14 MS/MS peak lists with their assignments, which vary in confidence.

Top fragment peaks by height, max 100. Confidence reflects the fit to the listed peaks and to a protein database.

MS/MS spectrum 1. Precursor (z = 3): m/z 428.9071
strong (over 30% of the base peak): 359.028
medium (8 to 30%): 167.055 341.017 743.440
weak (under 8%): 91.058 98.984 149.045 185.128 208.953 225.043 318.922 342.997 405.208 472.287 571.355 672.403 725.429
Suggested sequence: GIHNFVVISGGGK 60%
Annotation: y(5) 405.208

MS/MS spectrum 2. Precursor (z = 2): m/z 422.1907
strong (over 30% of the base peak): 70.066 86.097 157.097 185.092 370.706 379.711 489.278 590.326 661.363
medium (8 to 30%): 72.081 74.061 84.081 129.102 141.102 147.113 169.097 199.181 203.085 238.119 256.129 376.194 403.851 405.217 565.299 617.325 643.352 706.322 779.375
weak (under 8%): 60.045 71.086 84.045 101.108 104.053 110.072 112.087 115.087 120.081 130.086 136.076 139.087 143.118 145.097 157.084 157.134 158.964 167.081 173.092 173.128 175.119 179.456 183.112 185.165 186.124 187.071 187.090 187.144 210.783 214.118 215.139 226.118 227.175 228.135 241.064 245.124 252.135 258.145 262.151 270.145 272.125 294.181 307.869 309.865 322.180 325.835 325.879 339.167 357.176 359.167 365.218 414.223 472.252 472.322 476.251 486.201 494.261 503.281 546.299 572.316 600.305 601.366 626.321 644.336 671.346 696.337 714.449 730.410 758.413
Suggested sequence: M(+15.99)MAEAFK 85%
Source protein: Heat shock protein Hsp20 (hsp20-4, A0A060HNB5); Protein positions: 30-36; Species: Nitrososphaera viennensis; Residues the ladder does not order: none
Annotation: y(1)-H2O 129.102, imm(K-NH3) 84.081, y(1) 147.113, y(5) 565.299, y(1)-NH3 130.086, y(2) 294.181, y(3) 365.218, imm(F) 120.081, y(4) 494.261, b(5)-CH4SO 486.201, y(6) 696.337, imm(K) 101.108, imm(M) 104.053, y(4)-H2O 476.251, imm(E-H2O) 84.045

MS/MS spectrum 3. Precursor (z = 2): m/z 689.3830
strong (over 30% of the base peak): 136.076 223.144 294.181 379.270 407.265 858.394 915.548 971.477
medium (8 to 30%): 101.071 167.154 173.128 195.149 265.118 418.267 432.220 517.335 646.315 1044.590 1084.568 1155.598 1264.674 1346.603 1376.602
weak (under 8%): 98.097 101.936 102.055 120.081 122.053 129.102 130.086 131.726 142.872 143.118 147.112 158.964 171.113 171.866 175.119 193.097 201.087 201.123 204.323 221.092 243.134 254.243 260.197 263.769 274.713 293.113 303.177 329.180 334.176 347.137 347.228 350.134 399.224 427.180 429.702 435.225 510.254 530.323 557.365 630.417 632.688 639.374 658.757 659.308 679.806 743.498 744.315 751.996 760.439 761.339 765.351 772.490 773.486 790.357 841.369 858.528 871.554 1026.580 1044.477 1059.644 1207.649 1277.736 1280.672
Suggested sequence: LGYEGDLLVASLK 99%
Source protein: Putative PQQ dependent glucose 1-dehydrogenase (NVIE_023630, A0A060HMB7); Protein positions: 302-314; Species: Nitrososphaera viennensis; Residues the ladder does not order: none
Annotation: imm(Y) 136.076, y(9) 915.548, y(10) 1044.590, y(12) 1264.674, y(4) 418.267, y(5) 517.335, b(3) 334.176, y(1) 147.112, y(3) 347.228, y(7) 743.498, y(11) 1207.649, b(2) 171.113, y(6) 630.417, y(8) 858.528, y(2) 260.197, y(1)-H2O 129.102, y(10)-H2O 1026.580, int(GYE) 350.134, y(1)-NH3 130.086, a(2) 143.118, imm(E) 102.055, int(GDLL) 399.224

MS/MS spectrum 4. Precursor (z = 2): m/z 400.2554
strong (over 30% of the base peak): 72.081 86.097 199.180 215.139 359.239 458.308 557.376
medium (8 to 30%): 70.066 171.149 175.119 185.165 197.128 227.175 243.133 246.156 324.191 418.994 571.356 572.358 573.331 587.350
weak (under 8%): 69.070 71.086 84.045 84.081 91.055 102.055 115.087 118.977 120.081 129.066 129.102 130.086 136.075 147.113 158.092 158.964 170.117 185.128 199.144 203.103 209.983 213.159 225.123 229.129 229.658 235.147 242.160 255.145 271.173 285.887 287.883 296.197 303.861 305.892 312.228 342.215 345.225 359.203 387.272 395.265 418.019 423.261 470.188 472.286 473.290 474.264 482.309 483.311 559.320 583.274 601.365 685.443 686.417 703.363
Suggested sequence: LVLEVAR 95%
Source protein: A-type ATP synthase subunit A (atpA, A0A060HN08); Protein positions: 491-497; Species: Nitrososphaera viennensis; Residues the ladder does not order: none
Annotation: imm(L/I) 86.097, imm(V) 72.081, y(1) 175.119, a(2) 185.165, y(5) 587.350, y(2) 246.156, b(2) 213.159, y(6) 686.417, y(2)-NH3 229.129, y(4) 474.264, y(1)-NH3 158.092, imm(E) 102.055, y(3) 345.225, imm(E-H2O) 84.045

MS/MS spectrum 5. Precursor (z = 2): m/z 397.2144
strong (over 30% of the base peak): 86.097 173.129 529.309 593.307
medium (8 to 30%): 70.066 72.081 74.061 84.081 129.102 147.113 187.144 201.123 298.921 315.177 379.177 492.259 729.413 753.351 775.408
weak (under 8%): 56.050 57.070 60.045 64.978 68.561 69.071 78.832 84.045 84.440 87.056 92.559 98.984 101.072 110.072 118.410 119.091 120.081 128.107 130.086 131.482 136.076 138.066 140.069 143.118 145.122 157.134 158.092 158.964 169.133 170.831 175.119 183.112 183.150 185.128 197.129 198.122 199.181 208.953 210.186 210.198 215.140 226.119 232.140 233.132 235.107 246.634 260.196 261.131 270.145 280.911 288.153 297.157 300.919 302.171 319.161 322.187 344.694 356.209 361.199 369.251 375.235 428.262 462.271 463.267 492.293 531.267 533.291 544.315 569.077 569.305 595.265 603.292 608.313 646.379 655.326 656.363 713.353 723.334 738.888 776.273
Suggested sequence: SLTIM(+15.99)GR 99%
Source protein: tyrosine--tRNA ligase (tyrS, A0A060HNQ5); Protein positions: 142-148; Species: Nitrososphaera viennensis; Residues the ladder does not order: S1-L2
Annotation: a(2) 173.129, imm(L/I) 86.097, y(5)-CH4SO 529.309, y(5) 593.307, b(2) 201.123, y(3) 379.177, imm(T) 74.061, y(4) 492.259, y(3)-CH4SO 315.177, y(1) 175.119, y(4)-CH4SO 428.262, a(1) 60.045, y(5)^2 297.157, y(2) 232.140, b(3) 302.171, y(6)-H2O^2 344.694, y(1)-NH3 158.092, y(5)-H2O^2 288.153, y(4)^2 246.634, b(2)-H2O 183.112

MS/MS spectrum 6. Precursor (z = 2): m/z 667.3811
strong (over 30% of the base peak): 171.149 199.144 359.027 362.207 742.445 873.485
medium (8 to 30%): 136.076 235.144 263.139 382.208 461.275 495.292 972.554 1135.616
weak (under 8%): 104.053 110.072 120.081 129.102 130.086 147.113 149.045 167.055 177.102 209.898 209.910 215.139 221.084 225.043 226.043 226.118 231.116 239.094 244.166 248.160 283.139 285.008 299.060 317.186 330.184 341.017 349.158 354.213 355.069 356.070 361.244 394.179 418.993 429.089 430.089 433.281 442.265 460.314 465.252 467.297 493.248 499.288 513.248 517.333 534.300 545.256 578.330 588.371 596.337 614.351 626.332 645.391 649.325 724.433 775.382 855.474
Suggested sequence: VVYVMPGAGVITK 99%
Source protein: Putative signal peptidase I (NVIE_017480, A0A060HR70); Protein positions: 129-141; Species: Nitrososphaera viennensis; Residues the ladder does not order: none
Annotation: y(8) 742.445, b(3) 362.207, y(9) 873.485, a(2) 171.149, b(2) 199.144, int(VY) 263.139, imm(Y) 136.076, int(VY-CO) 235.144, y(11) 1135.616, y(10) 972.554, int(PGAGV) 382.208, b(4) 461.275, int(PGAGVI) 495.292, a(4) 433.281, y(3) 361.244, y(7) 645.391, int(VYVM) 493.248, int(YVM) 394.179, y(5) 517.333, int(PGAG) 283.139, imm(M) 104.053, y(1)-H2O 129.102, y(9)-H2O 855.474, y(8)-H2O 724.433, y(1) 147.113, y(6) 588.371, int(PGA) 226.118, y(2) 248.160, int(VM) 231.116, y(4) 460.314, int(IT) 215.139, y(1)-NH3 130.086

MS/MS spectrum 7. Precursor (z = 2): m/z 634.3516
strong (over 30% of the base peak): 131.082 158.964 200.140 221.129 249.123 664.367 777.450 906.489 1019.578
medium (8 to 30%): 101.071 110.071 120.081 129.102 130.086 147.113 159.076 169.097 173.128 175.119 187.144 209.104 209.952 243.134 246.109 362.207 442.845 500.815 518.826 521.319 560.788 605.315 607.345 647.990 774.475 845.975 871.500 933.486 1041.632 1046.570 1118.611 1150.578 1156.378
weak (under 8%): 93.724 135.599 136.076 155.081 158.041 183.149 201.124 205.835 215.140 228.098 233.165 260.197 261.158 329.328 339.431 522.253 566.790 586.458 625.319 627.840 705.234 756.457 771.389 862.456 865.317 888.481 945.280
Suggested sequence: TFLELGPSYIK 99%
Source protein: ABC-1 domain-containing protein (NVIE_027970, A0A060HKN0); Protein positions: 81-91; Species: Nitrososphaera viennensis; Residues the ladder does not order: T1-F2, P7-Y9
Annotation: a(2) 221.129, b(2) 249.123, y(9) 1019.578, y(6) 664.367, y(7) 777.450, y(8) 906.489, imm(F) 120.081, y(5) 607.345, b(3) 362.207, y(1) 147.113, y(1)-H2O 129.102, y(1)-NH3 130.086, imm(Y) 136.076, y(2) 260.197, y(8)-H2O 888.481

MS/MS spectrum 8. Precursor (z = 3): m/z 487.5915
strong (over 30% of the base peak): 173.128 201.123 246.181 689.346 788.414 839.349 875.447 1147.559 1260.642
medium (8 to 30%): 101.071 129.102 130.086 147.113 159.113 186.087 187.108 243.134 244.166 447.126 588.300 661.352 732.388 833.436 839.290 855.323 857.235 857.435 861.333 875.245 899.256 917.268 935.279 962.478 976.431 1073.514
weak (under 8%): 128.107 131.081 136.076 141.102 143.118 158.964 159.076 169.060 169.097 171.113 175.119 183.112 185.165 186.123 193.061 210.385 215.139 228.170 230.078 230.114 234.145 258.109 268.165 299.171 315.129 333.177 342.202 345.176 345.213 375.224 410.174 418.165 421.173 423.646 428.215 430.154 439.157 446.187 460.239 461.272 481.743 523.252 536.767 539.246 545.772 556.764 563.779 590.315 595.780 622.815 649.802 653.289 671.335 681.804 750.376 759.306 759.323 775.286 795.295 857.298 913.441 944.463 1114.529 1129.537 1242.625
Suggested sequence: TVLGQETAAEKGEK 99%
Source protein: Uncharacterized protein (NVIE_018270, A0A060HSE2); Protein positions: 114-127; Species: Nitrososphaera viennensis; Residues the ladder does not order: T1-V2, G12-E13
Annotation: a(2) 173.128, y(11) 1147.559, y(12) 1260.642, b(2) 201.123, y(8) 833.436, y(9) 962.478, y(1) 147.113, y(1)-H2O 129.102, y(10)-NH3 1073.514, imm(Q) 101.071, y(7) 732.388, y(6) 661.352, y(1)-NH3 130.086, y(4) 461.272, y(10)-H2O^2 536.767, int(LGQ) 299.171, y(3) 333.177, y(9)-H2O 944.463, y(5) 590.315, y(12)-H2O 1242.625, y(10)^2 545.772, int(GQE) 315.129, y(9)^2 481.743, int(LGQE) 428.215, b(2)-H2O 183.112

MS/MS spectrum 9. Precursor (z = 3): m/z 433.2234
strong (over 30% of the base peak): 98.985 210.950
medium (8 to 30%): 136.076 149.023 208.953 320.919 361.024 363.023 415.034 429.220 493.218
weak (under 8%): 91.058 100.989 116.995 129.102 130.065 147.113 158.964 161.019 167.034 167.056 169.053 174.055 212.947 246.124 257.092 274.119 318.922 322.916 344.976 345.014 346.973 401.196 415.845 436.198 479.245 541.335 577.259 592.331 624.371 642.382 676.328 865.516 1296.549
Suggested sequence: KIIADTYGGM(+15.99)GR 90%
Source protein: Methionine adenosyltransferase (metK, A0A060HM19); Protein positions: 246-257; Species: Nitrososphaera viennensis; Residues the ladder does not order: K1-D5, G9-R12
Annotation: imm(Y) 136.076, y(5) 493.218, y(5)-CH4SO 429.220, b(6) 642.382, b(6)-H2O 624.371, b(5) 541.335, y(4) 436.198

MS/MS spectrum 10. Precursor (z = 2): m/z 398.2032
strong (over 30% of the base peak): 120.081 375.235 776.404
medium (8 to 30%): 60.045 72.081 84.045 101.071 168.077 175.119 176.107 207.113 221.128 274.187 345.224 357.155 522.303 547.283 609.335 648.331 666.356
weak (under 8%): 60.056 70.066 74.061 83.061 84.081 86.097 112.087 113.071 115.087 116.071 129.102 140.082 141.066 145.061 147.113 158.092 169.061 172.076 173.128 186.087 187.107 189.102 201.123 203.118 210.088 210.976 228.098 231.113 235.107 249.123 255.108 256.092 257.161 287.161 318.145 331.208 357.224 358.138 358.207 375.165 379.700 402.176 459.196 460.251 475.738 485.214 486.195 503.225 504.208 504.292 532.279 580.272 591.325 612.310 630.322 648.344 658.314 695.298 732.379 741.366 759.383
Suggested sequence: FTSDGIR 99%
Source protein: Carbonate dehydratase (NVIE_017960, A0A060HSC1); Protein positions: 136-142; Species: Nitrososphaera viennensis; Residues the ladder does not order: G5-I6
Annotation: imm(F) 120.081, y(1) 175.119, y(5) 547.283, a(2) 221.128, y(6) 648.331, y(3) 345.224, imm(S) 60.045, y(1)-NH3 158.092, b(2) 249.123, b(2)-H2O 231.113, b(3)-H2O 318.145, y(4) 460.251, imm(L/I) 86.097, imm(R-NH3) 112.087, imm(T) 74.061, y(6)-H2O 630.322

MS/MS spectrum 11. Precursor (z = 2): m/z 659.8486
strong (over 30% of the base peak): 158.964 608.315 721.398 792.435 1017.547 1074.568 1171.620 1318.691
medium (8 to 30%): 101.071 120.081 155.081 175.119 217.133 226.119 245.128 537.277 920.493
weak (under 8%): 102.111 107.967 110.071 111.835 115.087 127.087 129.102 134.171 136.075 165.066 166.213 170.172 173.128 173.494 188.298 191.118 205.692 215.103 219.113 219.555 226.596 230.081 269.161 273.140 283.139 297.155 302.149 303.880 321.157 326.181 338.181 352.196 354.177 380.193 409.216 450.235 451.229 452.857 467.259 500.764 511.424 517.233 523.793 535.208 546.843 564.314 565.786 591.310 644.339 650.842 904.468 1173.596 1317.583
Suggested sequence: FPGPQALAQAYR 99%
Source protein: succinate dehydrogenase (sdhB, A0A060HCL0); Protein positions: 197-208; Species: Nitrososphaera viennensis; Residues the ladder does not order: none
Annotation: y(11) 1171.620, y(10) 1074.568, precursor 1318.691, y(9) 1017.547, y(5) 608.315, y(7) 792.435, y(6) 721.398, imm(F) 120.081, a(2) 217.133, y(8) 920.493, int(PQ) 226.119, y(1) 175.119, imm(Q) 101.071, b(2) 245.128, int(PG) 155.081, y(4) 537.277, int(PG-CO) 127.087, b(3) 302.149, int(PGPQA) 451.229, y(9)-NH3^2 500.764, int(GPQ) 283.139, imm(Y) 136.075, y(2) 338.181, int(PGPQ) 380.193, int(PGPQAL) 564.314, y(3) 409.216, int(PQA) 297.155, int(GPQA) 354.177, precursor-H2O^2 650.842, y(2)-NH3 321.157

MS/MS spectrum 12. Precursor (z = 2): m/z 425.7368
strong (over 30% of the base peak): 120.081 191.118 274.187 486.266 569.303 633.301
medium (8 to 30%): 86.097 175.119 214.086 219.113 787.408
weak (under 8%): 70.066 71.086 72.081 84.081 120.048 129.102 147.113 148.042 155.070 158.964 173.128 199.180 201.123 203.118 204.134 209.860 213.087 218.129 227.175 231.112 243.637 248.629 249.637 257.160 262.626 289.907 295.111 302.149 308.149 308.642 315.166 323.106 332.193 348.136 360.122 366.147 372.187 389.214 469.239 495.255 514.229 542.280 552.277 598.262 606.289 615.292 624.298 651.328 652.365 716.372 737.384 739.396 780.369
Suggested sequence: LLEYQGK 90%
Source protein: Succinyl-CoA ligase (ADP-forming) beta subunit (sucC, A0A060HDX2); Protein positions: 8-14; Species: Nitrososphaera viennensis; Residues the ladder does not order: none
Annotation: imm(L/I) 86.097, a(2) 199.180, y(5) 624.298, y(1)-H2O 129.102, y(6) 737.384, y(4) 495.255, y(2) 204.134, y(5)-H2O 606.289, imm(K-NH3) 84.081, y(3) 332.193, y(1) 147.113, y(3)-NH3 315.166, b(2) 227.175

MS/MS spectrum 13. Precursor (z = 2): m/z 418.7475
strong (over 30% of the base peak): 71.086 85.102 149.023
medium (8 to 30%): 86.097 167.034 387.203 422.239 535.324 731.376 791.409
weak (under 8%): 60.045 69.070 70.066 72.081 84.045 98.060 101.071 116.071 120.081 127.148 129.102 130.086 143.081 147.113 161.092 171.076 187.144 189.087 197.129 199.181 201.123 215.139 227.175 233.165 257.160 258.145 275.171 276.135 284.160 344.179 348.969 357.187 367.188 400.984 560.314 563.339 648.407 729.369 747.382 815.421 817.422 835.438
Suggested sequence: none found

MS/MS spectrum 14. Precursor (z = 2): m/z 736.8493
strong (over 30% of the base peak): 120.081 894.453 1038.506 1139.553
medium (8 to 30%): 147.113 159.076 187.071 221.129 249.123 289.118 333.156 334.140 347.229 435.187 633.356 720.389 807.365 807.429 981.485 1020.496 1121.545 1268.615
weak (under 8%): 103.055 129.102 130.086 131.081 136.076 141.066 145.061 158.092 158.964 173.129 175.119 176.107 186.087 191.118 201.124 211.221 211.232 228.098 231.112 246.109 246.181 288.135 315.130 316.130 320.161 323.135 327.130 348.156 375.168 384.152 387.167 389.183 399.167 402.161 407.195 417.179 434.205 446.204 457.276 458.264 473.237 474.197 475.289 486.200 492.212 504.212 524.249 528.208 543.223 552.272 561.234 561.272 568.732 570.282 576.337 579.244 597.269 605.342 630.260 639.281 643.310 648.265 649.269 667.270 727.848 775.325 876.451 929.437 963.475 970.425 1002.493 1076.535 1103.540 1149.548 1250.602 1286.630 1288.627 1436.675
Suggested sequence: no reliable match

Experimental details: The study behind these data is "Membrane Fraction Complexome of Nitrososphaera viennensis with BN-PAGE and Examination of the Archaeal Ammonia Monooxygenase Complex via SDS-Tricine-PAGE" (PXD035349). Sample organism: Nitrososphaera viennensis EN76. Proteins were proteolysed with trypsin. Source instrument: Q Exactive HF. Multiply charged fragments may be listed at their singly charged m/z, since the data were charge-deconvoluted.